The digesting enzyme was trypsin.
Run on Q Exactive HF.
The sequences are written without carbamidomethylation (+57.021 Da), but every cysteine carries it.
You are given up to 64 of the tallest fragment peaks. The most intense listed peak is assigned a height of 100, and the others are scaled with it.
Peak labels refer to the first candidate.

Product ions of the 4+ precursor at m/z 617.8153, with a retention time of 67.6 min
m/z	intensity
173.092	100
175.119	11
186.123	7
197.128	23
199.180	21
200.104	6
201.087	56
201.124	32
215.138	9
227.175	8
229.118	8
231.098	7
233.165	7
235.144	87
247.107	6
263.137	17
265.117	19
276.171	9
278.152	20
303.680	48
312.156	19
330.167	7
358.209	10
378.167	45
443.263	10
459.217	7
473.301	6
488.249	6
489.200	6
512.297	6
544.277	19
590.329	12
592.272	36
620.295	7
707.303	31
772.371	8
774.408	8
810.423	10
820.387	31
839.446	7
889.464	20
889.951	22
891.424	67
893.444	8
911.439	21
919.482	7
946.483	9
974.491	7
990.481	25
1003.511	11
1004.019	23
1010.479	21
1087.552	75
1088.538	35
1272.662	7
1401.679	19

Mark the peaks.
  173.092 a2
  186.123 internal GK
  197.128 internal PV
  201.087 b2
  201.124 internal DI-CO
  215.138 internal IT
  229.118 internal DI
  235.144 internal YV-CO
  263.137 internal YV
  276.171 internal FK
  278.152 y2
  312.156 internal DIT-H2O
  330.167 internal DIT
  378.167 internal YVD
  443.263 internal KEGK
  544.277 y10^2+
  592.272 y5
  707.303 y6
  820.387 y7
  889.464 y16^2+
  891.424 y8
  990.481 y9
  1003.511 y18^2+
  1004.019 y18^2+ 13C
  1087.552 y10
  1272.662 y12

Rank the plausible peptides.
{"AEYVDITFKEGKPVALDGQEMK": "99%"}

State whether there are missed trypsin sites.
Number missed: 1, directly after K9.

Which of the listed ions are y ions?
y2, y5, y6, y7, y8, y9, y10, y12, y16 and y18.

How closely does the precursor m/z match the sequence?
We calculate m/z 617.8149, so the error is +0.7 ppm.